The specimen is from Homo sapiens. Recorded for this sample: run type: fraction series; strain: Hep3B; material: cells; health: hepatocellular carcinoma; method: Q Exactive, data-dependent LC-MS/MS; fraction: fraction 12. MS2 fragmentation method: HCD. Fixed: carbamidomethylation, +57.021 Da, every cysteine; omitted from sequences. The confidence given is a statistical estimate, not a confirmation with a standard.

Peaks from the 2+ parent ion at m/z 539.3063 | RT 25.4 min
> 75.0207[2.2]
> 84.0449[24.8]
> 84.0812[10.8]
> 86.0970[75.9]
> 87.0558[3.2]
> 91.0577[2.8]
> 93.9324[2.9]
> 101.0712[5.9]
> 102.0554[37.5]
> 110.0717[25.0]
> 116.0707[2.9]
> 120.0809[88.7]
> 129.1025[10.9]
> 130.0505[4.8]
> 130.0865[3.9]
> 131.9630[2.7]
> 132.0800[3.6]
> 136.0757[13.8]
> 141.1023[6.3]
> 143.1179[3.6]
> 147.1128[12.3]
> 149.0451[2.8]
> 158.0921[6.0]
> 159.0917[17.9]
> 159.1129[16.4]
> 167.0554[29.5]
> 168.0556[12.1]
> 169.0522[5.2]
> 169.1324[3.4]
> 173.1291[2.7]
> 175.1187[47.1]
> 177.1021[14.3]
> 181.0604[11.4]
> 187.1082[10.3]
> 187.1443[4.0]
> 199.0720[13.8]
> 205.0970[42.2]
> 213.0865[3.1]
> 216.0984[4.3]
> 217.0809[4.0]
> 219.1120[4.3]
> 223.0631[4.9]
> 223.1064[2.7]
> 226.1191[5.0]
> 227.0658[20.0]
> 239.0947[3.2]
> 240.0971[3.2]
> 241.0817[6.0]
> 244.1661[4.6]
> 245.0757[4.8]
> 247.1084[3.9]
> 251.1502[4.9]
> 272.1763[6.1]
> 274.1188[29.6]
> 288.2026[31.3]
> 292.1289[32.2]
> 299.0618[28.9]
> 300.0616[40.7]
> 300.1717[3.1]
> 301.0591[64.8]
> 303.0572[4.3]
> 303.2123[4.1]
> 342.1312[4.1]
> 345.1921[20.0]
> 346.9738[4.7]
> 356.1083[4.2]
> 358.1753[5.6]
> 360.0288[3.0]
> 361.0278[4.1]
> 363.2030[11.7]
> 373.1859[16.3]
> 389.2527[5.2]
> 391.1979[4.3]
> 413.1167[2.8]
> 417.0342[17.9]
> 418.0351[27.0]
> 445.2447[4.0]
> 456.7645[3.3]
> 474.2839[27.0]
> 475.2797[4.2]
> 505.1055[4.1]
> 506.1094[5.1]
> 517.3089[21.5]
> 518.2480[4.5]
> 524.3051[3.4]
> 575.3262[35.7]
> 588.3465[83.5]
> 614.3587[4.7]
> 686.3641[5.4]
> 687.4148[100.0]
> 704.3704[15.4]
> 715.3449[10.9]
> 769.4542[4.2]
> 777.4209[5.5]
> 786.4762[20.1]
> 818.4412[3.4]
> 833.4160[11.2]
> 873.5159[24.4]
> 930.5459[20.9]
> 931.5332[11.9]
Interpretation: FGSVVAQTIR, 99%
PTMs: none
Theoretical neutral mass: 1076.5978 Da
Intensity explained: 49%
Backbone bonds with an ion: 8 of 9
From protein: FAS-associated factor 1 (FAF1, Q9UNN5)
Residues: 432-441
Protein's organism: Homo sapiens
Stretches of unproven order: F1-G2
Peak assignments: y_1 at 175.1187 | y_2 at 288.2026 | y_3 at 389.2527 | y_4 at 517.3089 | y_5 at 588.3465 | y_6 at 687.4148 | y_7 at 786.4762 | y_8 at 873.5159 | b_2 at 205.0970 | b_3 at 292.1289 | b_4 at 391.1979 | y_1-NH3 at 158.0921 | y_7-NH3 at 769.4542 | y_9-H2O++ at 456.7645 | b_3-H2O at 274.1188 | b_4-H2O at 373.1859 | a_2 at 177.1021 | a_4 at 363.2030 | SV-CO internal at 159.1129 | SV internal at 187.1082 | immonium Q-NH3 at 84.0449 | immonium L/I at 86.0970 | immonium Q at 101.0712 | immonium F at 120.0809